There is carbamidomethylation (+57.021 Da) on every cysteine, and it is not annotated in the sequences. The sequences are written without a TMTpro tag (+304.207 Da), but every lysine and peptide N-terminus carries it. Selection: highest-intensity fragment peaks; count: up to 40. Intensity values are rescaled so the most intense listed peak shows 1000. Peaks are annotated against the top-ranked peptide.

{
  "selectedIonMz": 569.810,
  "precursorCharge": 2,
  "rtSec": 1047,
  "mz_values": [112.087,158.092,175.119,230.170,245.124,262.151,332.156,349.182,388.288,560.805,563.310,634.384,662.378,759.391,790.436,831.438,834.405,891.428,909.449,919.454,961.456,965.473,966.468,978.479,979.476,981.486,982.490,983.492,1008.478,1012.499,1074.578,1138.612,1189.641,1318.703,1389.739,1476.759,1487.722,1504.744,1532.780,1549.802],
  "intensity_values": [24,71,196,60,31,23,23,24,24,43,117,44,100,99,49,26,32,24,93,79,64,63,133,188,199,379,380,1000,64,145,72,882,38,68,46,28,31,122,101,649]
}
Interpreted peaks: y1 +R at 175.119 | y2 +S at 262.151 | y3 +S at 349.182 | b4 at 563.310 | b5 +V at 662.378 | b6 +Q at 790.436 | y1-NH3 at 158.092 | y2-NH3 at 245.124 | y3-NH3 at 332.156 | a5 at 634.384 | p-H2O++ at 560.805 | p at 1138.612 | R-NH3 immonium at 112.087
Sequence: GGSGVQSSR
Match confidence: 90%
Elemental formula: C39[13C]7H80N14[15N]2O17
Calculated monoisotopic mass: 1137.6063 Da
Bond coverage: 5 of 8
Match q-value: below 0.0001
Protein: Nuclear RNA export factor 1 (Nxf1, Q99JX7)
Protein positions: 42-50
Protein's organism: Mus musculus
Order not shown by the fragments: G1-G4

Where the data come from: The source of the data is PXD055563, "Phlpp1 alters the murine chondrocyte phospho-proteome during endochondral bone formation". This one is from Mus musculus. Sample conditions: material: chondrocytes; extract: total protein (unenriched); fraction: 05. Enzymatic digestion was performed using trypsin. Instrument | Orbitrap Fusion Lumos.